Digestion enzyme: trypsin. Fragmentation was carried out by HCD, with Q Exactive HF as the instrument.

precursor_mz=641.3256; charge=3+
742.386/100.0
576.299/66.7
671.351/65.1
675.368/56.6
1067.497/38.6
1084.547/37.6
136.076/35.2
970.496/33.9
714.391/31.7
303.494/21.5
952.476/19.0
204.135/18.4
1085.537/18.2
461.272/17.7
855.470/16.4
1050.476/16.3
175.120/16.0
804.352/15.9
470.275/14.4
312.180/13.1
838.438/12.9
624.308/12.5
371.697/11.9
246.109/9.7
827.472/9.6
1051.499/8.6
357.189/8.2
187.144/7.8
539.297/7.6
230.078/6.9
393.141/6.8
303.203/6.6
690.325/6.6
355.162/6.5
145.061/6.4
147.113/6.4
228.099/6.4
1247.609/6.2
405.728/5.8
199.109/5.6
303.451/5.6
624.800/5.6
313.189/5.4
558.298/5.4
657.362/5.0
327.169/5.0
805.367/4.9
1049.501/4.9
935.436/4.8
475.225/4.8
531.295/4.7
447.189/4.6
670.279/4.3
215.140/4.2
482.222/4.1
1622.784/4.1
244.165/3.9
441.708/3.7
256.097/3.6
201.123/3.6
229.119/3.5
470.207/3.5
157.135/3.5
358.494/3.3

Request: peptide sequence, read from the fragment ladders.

The precursor has m/z 641.3256 and charge 3+, which gives a neutral mass of 1920.955 Da.

y fragments, read from the C-terminus, starting with one water and one proton (19.018):
y1 147.113: +128.095 = K
y2 204.135: +57.022 = G
y3 303.203: +99.068 = V
y5 461.272: +158.069 = a gap that could be A + S, or G + T
y6 576.299: +115.027 = tentatively D
y7 675.368: +99.069 = V
y8 838.438: +163.070 = Y
y9 952.476: +114.038 = N
y10 1067.497: +115.021 = D
Beyond the last y ion, up to the whole peptide (MH+): 854.47 = residues not identified by this step

b ions read from the N-terminal end; the starting point is a proton (1.007):
b 357.189: +356.182 = residues not identified by this step
b 470.275: +113.086 = L/I
b 671.351: +201.076 = a gap that could be N + S
b 742.386: +71.035 = A
b 855.470: +113.084 = L/I
b 970.496: +115.026 = D
b 1084.547: +114.051 = N
b 1247.609: +163.062 = Y

What the steps support is [356.182]L[201.076]ALDNYV[115.027][158.069]VGK; they leave the rest open. Each L may be isoleucine.

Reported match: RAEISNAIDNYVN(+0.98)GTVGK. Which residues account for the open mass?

The gap of 356.182 is RAE, calculated 356.181.
The gap of 201.076 is SN, calculated 201.075.
The gap of 115.027 is N(+0.98), calculated 115.027.
The gap of 158.069 is GT, calculated 158.069.
Total: 1920.954 Da calculated, 1920.955 Da from the precursor.

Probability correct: 99%
Interpreted peaks:
Y immonium 136.076
y1 147.113
int IS 201.123
y2 204.135
int ID 229.119
int DN 230.078
y3 303.203
b6-H2O(2+) 327.169
b3 357.189
b7(2+) 371.697
int DNY 393.141
y5 461.272
b4 470.275
b5-H2O 539.297
y6-H2O 558.298
y6 576.299
b11(2+) 624.308
y7-H2O 657.362
b6 671.351
y7 675.368
a7 714.391
b7 742.386
a8 827.472
y8 838.438
b8 855.470
y9-NH3 935.436
y9 952.476
b9 970.496
y10-H2O 1049.501
y10-NH3 1050.476
y10 1067.497
b10 1084.547
b11 1247.609